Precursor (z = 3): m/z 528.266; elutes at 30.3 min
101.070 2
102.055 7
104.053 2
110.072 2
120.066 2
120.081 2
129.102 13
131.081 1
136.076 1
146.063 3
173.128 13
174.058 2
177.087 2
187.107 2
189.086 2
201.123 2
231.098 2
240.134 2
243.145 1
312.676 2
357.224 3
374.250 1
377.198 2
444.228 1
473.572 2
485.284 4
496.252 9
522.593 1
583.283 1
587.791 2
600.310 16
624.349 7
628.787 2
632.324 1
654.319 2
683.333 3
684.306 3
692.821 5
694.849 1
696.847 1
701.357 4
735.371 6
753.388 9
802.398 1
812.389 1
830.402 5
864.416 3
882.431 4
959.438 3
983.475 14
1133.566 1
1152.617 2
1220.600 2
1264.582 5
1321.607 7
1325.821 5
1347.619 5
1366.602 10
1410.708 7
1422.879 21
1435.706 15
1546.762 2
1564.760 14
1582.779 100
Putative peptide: RSLQDTEEKSRSF
Estimated confidence: high
Mods: none
Formula: C65H107N21O25
Calculated monoisotopic mass: 1581.7747 Da
Share of listed intensity explained: 55%
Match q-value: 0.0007
Taxon: Homo sapiens
Observed mass: 1581.776 Da
Residues the ladder does not order: R1-L3, R11-F13
Labelled peaks: 1582.779 p, 600.310 b5, 983.475 y8, 753.388 y6, 496.252 y4, 624.349 y5, 102.055 Imm-E, 735.371 y6-H2O, 830.402 b7, 882.431 y7, 701.357 b6, 485.284 b4, 357.224 b3, 959.438 b8, 864.416 y7-H2O, 101.070 Imm-Q, 120.081 Imm-F, 377.198 y6^2+, 587.791 b10^2+, 312.676 y5^2+, 812.389 b7-H2O, 583.283 b5-NH3, 243.145 b4^2+, 522.593 p-NH3^3+

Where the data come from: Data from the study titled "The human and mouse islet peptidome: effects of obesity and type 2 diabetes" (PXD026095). The study covers Homo sapiens and Mus musculus. Protease treatment was omitted before the peptides were measured. Spectra from Q Exactive.